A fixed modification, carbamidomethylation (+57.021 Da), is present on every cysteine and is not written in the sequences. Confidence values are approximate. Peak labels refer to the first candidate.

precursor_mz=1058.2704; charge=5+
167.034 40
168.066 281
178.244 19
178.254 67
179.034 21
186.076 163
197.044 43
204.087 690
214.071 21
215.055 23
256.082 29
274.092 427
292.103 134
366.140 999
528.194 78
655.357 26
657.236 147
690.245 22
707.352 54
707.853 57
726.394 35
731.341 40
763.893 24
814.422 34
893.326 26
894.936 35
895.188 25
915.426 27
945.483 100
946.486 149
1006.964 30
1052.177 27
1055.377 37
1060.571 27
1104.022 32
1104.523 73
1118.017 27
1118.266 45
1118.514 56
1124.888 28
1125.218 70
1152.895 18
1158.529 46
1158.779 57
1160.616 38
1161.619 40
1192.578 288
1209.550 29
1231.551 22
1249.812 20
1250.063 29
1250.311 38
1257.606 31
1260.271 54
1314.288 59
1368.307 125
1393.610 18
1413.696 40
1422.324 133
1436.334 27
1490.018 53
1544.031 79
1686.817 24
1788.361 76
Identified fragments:
* 731.341 = y6
* 915.426 = y8
* 1257.606 = y10
* 1413.696 = y12
* 707.352 = y12++
* 763.893 = y13++
* 814.422 = y14++
* 655.357 = b6
* 726.394 = b7
* 168.066 = HexNAc-2H2O
* 186.076 = HexNAc-H2O
* 204.087 = HexNAc
* 274.092 = NeuAc-H2O
* 292.103 = NeuAc
* 366.140 = HexHexNAc
* 528.194 = Hex2HexNAc
* 657.236 = HexHexNAcNeuAc
* 1124.888 = Y0+++
* 1192.578 = Y1+++
* 1260.271 = Y2+++
* 1314.288 = Y3+++
* 1368.307 = Y4+++
* 1422.324 = Y5+++
* 1686.817 = Y0++
* 1788.361 = Y1++
* 707.853 = y12++ M+1
* 1125.218 = Y0+++ M+1
Peptide matches:
- FSLLGHASISCTVEN[+1913.6770]ETIGVWRPSPPTCEK with an M+1 precursor	90%
PTMs: an N-glycan of composition HexNAc4Hex5NeuAc1 on N15
Calculated monoisotopic mass: 5285.3049 Da
Intensity explained: 74%
Protein's organism: Homo sapiens
Observed mass: 5286.316 Da (M+1 peak)
Stretches of unproven order: F1-H6, S8-E16, G19-V20, W21-R22, P23-S24, P25-K30

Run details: Sample source (organism): Homo sapiens. Digestion of the proteins employed trypsin. Acquired on Orbitrap Fusion Lumos with HCD.